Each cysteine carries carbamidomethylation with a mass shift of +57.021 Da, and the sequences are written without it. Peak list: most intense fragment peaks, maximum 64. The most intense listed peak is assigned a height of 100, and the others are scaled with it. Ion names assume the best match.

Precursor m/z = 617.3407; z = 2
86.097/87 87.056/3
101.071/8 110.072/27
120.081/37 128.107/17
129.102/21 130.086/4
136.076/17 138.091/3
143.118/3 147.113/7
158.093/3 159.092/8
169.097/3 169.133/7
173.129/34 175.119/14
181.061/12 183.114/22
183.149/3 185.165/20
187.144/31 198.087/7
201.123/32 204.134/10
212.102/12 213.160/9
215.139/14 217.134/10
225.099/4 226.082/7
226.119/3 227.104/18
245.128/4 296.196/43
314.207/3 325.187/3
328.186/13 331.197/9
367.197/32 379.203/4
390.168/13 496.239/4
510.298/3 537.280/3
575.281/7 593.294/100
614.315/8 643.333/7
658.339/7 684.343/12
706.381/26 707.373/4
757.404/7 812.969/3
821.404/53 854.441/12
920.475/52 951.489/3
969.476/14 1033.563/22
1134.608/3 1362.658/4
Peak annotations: 593.29: y_5; 86.10: imm. L/I; 821.40: y_7; 920.48: y_8; 296.20: b_3-H2O; 173.13: a_2; 367.20: y_3; 201.12: b_2; 187.14: TI-CO internal; 706.38: y_6; 1033.56: y_9; 183.11: b_2-H2O; 129.10: y_1-H2O; 185.17: IV-CO internal; 227.10: PE internal; 136.08: imm. Y; 215.14: TI internal; 390.17: PEY internal; 328.19: IVD internal; 204.13: y_2; 213.16: IV internal; 147.11: y_1; 575.28: y_5-H2O; 130.09: y_1-NH3; 496.24: y_4; 314.21: b_3; 1134.61: y_10
Top candidate: VTIVDLPEYGK
Estimated confidence: high, 99%
Precursor mass error: +1.3 ppm
Backbone bonds with an ion: 10 of 10
Protein: CN hydrolase domain-containing protein (BJF96_g7146, A0A2J8BXV0)
Protein positions: 160-170
Organism: Verticillium dahliae

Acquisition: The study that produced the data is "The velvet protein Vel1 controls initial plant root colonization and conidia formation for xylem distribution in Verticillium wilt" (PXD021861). Sample origin: Verticillium dahliae JR2. The study characterises the four velvet proteins of the plant-pathogenic fungus Verticillium dahliae (Vel1, Vel2, Vel3, Vos1) in development, secondary metabolism and tomato infection. For the proteomics part, GFP-tagged velvet proteins were affinity-purified from vegetative mycelium with GFP-Trap beads and compared with free GFP and wild-type controls to find interaction partners. The sample: strain: JR2; material: mycelium; medium: potato dextrose medium; time: 72 h growth; extract: GFP-Trap affinity pull-down. Cleavage enzyme: trypsin. The instrument in this experiment was Q Exactive HF. Charge deconvolution was applied to those fragments whose charge was readable.